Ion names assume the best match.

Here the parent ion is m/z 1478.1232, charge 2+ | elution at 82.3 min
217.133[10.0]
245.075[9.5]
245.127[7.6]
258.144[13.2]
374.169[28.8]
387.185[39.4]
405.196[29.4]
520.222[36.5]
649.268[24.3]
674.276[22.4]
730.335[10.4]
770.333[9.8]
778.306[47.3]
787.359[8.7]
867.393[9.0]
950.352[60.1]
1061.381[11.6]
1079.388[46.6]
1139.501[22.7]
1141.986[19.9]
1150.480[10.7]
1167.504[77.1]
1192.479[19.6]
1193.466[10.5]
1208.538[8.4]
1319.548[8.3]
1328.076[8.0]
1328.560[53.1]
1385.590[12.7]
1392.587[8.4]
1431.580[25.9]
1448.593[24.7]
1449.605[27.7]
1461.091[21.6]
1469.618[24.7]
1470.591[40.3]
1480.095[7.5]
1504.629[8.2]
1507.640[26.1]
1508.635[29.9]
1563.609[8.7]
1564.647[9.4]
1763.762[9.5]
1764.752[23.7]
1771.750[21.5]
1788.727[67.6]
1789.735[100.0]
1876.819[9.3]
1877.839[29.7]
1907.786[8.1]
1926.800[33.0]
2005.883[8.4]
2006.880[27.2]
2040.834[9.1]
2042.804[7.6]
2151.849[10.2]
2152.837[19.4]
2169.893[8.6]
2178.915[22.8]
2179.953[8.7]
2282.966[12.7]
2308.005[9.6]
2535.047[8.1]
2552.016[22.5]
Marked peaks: 405.196 -> y3; 520.222 -> y4; 649.268 -> y5; 778.306 -> y6; 950.352 -> y8; 1079.388 -> y9; 1192.479 -> y10; 1448.593 -> y12; 1563.609 -> y13; 1788.727 -> y15; 2040.834 -> y17; 1328.076 -> y22^2+; 1449.605 -> y24^2+; 674.276 -> b6; 787.359 -> b7; 1167.504 -> b10; 1507.640 -> b13; 1763.762 -> b15; 1876.819 -> b16; 2005.883 -> b17; 258.144 -> y2-H2O; 387.185 -> y3-H2O; 1061.381 -> y9-H2O; 1431.580 -> y12-NH3; 1907.786 -> y16-H2O; 2151.849 -> y18-NH3; 1319.548 -> y22-NH3^2+; 770.333 -> b7-NH3; 1150.480 -> b10-NH3; 1139.501 -> a10; 1469.618 -> precursor-NH3^2+; 217.133 -> PF-CO internal; 245.075 -> DE internal; 245.127 -> PF internal; 374.169 -> PFE internal; 730.335 -> PFEIQD internal; 1508.635 -> b13 M+1; 1789.735 -> y15 M+1; 2152.837 -> y18-NH3 M+1
Rank 1: GENPFEIQDHPQDQQIEGDEEDEEK [almost certain, 99%]
Cleavages seen: 15 of 24 | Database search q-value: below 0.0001

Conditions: Organism: Mus musculus. Sample details: strain: Pkd1 flox/flox; Pax8rtTA; TetOCre; material: primary kidney cell culture; extract: anti-Anks3 immunoprecipitate, 75 kDa gel band. Protein digestion was performed with trypsin. Instrument for these spectra: Q Exactive Plus.